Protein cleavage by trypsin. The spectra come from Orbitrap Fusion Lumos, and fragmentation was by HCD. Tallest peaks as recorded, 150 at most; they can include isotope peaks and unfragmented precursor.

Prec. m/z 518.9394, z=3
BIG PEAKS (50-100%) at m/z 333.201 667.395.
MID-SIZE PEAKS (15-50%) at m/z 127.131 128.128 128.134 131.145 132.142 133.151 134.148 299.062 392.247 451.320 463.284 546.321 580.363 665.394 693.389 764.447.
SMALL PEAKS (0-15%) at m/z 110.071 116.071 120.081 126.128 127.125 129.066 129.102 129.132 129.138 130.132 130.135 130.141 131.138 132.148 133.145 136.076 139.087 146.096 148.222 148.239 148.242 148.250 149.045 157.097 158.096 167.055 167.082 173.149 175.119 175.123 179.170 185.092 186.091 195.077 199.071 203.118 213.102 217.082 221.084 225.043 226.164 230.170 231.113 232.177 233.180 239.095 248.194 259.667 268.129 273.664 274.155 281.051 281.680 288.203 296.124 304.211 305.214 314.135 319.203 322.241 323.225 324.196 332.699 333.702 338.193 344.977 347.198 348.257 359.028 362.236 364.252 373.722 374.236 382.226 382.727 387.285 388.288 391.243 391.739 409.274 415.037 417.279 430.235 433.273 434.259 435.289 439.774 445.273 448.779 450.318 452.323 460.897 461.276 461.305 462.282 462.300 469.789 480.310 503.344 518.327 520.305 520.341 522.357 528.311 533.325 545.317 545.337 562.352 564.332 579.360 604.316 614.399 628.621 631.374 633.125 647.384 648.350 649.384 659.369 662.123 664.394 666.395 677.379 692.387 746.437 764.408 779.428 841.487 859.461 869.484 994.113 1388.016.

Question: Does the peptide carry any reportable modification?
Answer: Affirmative: a TMTpro tag on the N-terminus, phosphorylation on T3 and a TMTpro tag on K8.

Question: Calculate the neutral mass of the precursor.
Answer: 1553.796 Da, from (m/z − 1.00728) × 3.

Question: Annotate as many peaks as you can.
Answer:
  451.320 y1 +K(tmtpro)
  226.164 y1²⁺
  580.363 y2 +E
  667.395 y3 +S
  764.447 y4 +P
  382.727 y4²⁺
  392.247 b1 +(tmtpro)-S
  463.284 b2 +A
  562.352 y2-H2O
  281.680 y2-H2O²⁺
  649.384 y3-H2O
  746.437 y4-H2O
  373.722 y4-H2O²⁺
  445.273 b2-H2O
  546.321 b3-H3PO4
  693.389 b4-H3PO4
  364.252 a1
  435.289 a2
  157.097 internal PS-CO
  167.082 internal PS-H2O
  185.092 internal PS
  199.071 internal SE-H2O
  217.082 internal SE
  296.124 internal PSE-H2O
  314.135 internal PSE
  120.081 imm. F
  305.214 tag ion
  126.128 tag reporter
  127.125 tag reporter
  127.131 tag reporter
  128.128 tag reporter
  128.134 tag reporter
  129.132 tag reporter
  129.138 tag reporter
  130.132 tag reporter
  130.135 tag reporter
  130.141 tag reporter
  131.138 tag reporter
  131.145 tag reporter
  132.142 tag reporter
  132.148 tag reporter
  133.145 tag reporter
  133.151 tag reporter
  134.148 tag reporter
  452.323 y1 13C

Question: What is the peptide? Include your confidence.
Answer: (tmtpro)-SAT(ph)FPSEK(tmtpro), probability 0.99

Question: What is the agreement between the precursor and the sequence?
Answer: Calc. m/z 518.9402, error -1.5 ppm.

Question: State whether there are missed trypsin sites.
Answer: No missed sites.

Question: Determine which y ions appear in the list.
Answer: y1, y2, y3 and y4.